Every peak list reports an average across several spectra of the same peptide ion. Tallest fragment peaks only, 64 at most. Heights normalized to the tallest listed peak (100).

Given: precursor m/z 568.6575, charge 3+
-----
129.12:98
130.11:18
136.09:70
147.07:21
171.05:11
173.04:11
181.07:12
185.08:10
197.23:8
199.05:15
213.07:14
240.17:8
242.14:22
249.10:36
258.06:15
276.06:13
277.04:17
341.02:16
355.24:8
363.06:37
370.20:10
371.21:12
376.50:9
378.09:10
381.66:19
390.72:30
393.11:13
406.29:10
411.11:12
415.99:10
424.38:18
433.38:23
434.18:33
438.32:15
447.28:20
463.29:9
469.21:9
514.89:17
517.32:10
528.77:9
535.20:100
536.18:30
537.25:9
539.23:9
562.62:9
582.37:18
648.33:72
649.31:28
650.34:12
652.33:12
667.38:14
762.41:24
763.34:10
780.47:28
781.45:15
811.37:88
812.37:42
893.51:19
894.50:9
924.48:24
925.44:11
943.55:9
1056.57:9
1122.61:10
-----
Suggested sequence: LKKPDPTIYITASEK [99%]
Modifications: none; Chemical formula: C78H130N18O24; Residues the ladder does not order: L1-K2, P4-D5, P6-T7
Annotated peaks:
y5 535.20
y1-H2O 129.12
y7 811.37
y6 648.33
Imm-Y 136.09
y7 M+1 812.37
y3 363.06
y4 434.18
b7++ or b10+++ 390.72
y5 M+1 536.18
y6 M+1 649.31
b7 780.47
y8 924.48
b7-H2O 762.41
b2 242.14
y1 147.07
b8++ 447.28
b7-H2O++ 381.66
b8 893.51
b5 582.37
y2-H2O 258.06
b7 M+1 781.45
b8-H2O++ 438.32
y2 276.06
y8 M+1 925.44
b3 370.20
y7++ 406.29
y10 1122.61
b7-H2O M+1 763.34
b9 1056.57
b9++ 528.77
b8 M+1 894.50
precursor-H2O+++ 562.62

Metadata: Origin (species): Zea mays. Ion dissociation was performed by HCD. Low-resolution MS/MS; allow 0.5 m/z on fragment masses.